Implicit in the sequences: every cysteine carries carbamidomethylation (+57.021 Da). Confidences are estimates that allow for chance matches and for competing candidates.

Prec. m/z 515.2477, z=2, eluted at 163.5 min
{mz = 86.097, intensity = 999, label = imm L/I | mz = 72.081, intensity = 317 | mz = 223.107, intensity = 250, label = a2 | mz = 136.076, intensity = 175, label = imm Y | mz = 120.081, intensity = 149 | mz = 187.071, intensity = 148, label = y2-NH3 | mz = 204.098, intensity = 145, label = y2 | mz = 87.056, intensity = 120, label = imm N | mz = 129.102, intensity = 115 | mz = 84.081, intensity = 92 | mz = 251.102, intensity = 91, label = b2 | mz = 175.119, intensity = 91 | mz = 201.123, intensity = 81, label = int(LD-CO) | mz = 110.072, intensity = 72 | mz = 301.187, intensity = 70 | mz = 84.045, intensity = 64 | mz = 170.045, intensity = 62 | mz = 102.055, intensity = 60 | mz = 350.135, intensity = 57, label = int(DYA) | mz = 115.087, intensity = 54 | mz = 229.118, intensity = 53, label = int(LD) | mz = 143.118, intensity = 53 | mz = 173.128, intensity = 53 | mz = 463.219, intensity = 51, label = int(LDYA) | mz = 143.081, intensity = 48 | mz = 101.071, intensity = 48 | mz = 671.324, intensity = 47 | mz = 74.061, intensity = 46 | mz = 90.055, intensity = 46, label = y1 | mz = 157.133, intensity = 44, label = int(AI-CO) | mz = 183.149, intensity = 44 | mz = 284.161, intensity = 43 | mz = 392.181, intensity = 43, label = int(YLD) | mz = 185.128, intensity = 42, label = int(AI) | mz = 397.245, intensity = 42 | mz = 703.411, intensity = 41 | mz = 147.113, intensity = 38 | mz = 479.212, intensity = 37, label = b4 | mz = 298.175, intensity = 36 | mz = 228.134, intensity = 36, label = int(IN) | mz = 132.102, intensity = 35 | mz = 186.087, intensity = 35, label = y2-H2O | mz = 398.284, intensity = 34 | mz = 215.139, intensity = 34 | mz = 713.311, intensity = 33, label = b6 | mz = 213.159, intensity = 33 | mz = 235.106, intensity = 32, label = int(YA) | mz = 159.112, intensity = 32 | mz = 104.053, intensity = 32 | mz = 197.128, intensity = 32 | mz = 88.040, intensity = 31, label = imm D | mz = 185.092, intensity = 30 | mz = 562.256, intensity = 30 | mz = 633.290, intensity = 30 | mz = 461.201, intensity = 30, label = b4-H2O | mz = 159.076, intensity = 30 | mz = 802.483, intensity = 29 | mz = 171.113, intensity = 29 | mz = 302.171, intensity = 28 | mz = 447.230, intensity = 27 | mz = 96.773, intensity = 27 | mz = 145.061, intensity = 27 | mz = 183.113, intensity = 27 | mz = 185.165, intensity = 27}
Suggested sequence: SYLDYAINA - 35% or SYIDYAINA - 35% or anything else - 30%
The sequence fits with Ile and with Leu.
Neutral mass: 1028.481 Da

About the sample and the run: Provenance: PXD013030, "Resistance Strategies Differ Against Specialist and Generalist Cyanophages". Peptides were produced with trypsin as the protease. Acquisition: HCD on Q Exactive.